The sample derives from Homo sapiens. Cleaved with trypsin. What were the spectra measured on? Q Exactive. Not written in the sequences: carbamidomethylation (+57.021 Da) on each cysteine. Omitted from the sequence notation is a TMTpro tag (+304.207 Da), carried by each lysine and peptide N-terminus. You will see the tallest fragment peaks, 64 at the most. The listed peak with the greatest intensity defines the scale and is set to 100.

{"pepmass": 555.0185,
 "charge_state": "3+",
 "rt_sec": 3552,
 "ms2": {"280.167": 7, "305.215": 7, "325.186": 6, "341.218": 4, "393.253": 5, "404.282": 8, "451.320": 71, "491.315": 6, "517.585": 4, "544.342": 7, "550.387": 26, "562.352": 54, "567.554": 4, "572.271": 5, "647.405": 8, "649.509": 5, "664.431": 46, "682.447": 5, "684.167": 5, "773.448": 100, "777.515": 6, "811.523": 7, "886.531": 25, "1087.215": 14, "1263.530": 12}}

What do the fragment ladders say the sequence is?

The precursor has m/z 555.0185 and charge 3+, which gives a neutral mass of 1662.034 Da.

y series, C-terminal end first, starting from the mass of water plus a proton (19.018):
y1 451.320: +432.302 = K(+304.21)
y2 550.387: +99.067 = V
y3 664.431: +114.044 = N
y4 777.515: +113.084 = L/I
MH+ exceeds the last y ion by 885.53, corresponding to an open gap

Reading the b ions from the N-terminus, with a proton (1.007) as the start:
b1 404.282: +403.275 = V with the terminal +304.21
b2 491.315: +87.033 = S
b3 562.352: +71.037 = A
b5 773.448: +211.096 = perhaps N + P (order unknown)
b6 886.531: +113.083 = L/I

Together the steps give VSA<gap 211.096>LLNVK, with each open stretch written as its mass. L = Leu or Ile.

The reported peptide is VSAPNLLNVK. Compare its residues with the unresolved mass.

PN weighs 211.096, for the gap of 211.096.
The whole peptide comes to 1662.033 Da, against 1662.034 measured.

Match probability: 99%
What each peak is:
- 451.320: y1
- 550.387: y2
- 664.431: y3
- 777.515: y4
- 404.282: b1
- 491.315: b2
- 562.352: b3
- 773.448: b5
- 886.531: b6
- 647.405: y3-NH3
- 544.342: b3-H2O
- 325.186: int(PNL)
- 341.218: int(NLL)
- 305.215: tag ion